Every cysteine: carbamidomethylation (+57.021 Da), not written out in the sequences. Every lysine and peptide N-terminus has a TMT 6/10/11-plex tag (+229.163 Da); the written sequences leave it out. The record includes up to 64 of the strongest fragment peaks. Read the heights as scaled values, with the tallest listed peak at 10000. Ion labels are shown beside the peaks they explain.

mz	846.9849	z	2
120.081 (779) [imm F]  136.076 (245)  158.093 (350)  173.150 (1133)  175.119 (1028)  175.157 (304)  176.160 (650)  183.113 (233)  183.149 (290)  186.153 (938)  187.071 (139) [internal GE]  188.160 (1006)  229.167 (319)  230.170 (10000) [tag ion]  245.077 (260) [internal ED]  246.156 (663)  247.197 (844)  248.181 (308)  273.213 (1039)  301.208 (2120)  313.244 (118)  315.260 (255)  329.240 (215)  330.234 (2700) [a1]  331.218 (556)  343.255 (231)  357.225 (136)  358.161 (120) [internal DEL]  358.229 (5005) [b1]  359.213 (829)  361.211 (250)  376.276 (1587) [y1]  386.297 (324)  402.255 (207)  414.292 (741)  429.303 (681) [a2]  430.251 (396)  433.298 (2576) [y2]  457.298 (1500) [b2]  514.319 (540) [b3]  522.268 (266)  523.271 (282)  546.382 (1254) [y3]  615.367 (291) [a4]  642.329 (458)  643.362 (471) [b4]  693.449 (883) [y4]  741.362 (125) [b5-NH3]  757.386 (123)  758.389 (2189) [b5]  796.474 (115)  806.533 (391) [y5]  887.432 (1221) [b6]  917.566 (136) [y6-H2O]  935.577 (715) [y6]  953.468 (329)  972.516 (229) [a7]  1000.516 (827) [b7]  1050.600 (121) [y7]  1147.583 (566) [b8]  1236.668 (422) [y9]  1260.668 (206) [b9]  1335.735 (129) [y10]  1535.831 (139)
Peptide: QVGEDELFLGK
Assignment confidence: 0.99
Elemental formula: C71[13C]8H127N15[15N]2O23
Monoisotopic mass: 1691.9500 Da
Precursor error: +3.1 ppm
Intensity explained: 67%
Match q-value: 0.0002

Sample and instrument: Sample: Emiliania huxleyi. Digestion: trypsin. Instrument: Q Exactive HF; fragmentation: HCD.